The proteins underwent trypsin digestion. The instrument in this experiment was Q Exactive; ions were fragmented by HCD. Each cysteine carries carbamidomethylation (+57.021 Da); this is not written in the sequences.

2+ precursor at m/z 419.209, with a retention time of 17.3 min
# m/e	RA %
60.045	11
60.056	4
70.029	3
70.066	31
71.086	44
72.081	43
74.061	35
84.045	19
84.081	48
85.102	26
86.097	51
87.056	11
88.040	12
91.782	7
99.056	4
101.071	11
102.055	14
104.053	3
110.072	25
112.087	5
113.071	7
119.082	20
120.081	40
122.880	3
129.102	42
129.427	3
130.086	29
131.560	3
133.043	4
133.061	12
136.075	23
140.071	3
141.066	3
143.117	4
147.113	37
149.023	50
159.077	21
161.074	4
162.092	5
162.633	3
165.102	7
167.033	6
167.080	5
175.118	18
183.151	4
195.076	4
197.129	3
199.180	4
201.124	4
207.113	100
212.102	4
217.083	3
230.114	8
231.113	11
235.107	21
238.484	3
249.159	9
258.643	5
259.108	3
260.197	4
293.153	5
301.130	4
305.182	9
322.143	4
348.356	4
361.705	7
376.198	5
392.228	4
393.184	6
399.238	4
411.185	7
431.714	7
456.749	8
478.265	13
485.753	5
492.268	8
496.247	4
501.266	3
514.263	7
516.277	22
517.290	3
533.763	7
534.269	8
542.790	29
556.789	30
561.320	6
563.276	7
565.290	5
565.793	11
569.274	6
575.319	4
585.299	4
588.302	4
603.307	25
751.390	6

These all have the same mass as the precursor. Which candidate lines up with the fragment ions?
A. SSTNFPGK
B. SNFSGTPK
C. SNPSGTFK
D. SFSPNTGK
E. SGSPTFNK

(D)
b and y ions matched to peaks: 1 for A, 1 for B, 1 for C, 7 for D and 1 for E.

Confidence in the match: 85%
Explained peaks: 60.045 a1; 70.066 imm. P; 74.061 imm. T; 84.081 imm. K-NH3; 87.056 imm. N; 120.081 imm. F; 129.102 y1-H2O; 130.086 y1-NH3; 147.113 y1; 207.113 a2; 235.107 b2; 258.643 y5^2+; 293.153 y6-H2O^2+; 305.182 y3; 322.143 b3; 516.277 y5; 585.299 y6-H2O; 603.307 y6